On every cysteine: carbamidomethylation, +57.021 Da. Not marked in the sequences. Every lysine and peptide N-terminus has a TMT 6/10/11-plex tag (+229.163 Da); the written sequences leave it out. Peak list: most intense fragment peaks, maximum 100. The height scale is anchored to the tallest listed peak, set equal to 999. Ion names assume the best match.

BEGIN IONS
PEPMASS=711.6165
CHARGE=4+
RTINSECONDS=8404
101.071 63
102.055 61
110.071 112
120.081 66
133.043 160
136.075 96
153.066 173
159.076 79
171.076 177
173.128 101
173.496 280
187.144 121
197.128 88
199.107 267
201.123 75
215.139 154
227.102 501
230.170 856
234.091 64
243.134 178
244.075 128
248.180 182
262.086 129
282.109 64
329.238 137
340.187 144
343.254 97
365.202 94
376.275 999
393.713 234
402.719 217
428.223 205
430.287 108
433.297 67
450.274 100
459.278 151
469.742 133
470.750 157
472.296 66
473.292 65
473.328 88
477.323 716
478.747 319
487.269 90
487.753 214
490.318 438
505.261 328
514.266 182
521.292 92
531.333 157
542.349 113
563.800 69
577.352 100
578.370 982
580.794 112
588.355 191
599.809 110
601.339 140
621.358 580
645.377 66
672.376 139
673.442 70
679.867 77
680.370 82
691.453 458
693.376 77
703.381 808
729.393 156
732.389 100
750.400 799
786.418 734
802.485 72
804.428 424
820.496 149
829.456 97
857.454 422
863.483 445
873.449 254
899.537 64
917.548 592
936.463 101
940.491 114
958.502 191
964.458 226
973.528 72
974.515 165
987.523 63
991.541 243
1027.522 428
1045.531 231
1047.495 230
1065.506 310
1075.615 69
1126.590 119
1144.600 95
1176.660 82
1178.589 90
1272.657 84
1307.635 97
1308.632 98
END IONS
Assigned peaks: 102.055 -> imm E; 133.043 -> imm C(cam); 230.170 -> intact tag; 329.238 -> b1; 340.187 -> internal PEL; 376.275 -> y1; 430.287 -> b2; 450.274 -> y6-H2O++; 459.278 -> y6++; 477.323 -> y2; 531.333 -> b3; 578.370 -> y3; 588.355 -> b4; 673.442 -> y4-H2O; 691.453 -> y4; 703.381 -> b5; 786.418 -> b6-H2O; 802.485 -> y5-H2O; 804.428 -> b6; 820.496 -> y5; 899.537 -> y6-H2O; 917.548 -> y6; 936.463 -> a7; 940.491 -> y15++; 964.458 -> b7; 1047.495 -> b8-H2O; 1065.506 -> b8; 1075.615 -> y8; 1176.660 -> y9; 1178.589 -> b9; 1307.635 -> b10; 1308.632 -> b10 M+1
Suggested sequence: VTTGDTCTLECTVTGTPELTTK - confident, 99%
PTMs: only the fixed ones | Molecular formula: C113[13C]8H205N27[15N]2O44S2 | Calculated mass: 2842.4346 Da | Matched intensity: 45% | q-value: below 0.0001 | Observed mass: 2842.437 Da
Probable second peptide in the scan: LEEAGGATSVQIEMNK/3 at m/z 712.39, with 472.296 -> b2; 490.318 -> y2; 601.339 -> b3; 621.358 -> y3; 672.376 -> b4; 729.393 -> b5; 750.400 -> y4; 857.454 -> b7; 863.483 -> y5; 958.502 -> b8; 991.541 -> y6; 1045.531 -> b9; 1144.600 -> b10; 1272.657 -> b11

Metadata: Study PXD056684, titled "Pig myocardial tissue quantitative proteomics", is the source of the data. The biological material was derived from Sus scrofa domesticus. Sample details: strain: Large White; material: myocardial tissue. Proteolysis was carried out with trypsin. Acquisition: HCD on Orbitrap Fusion.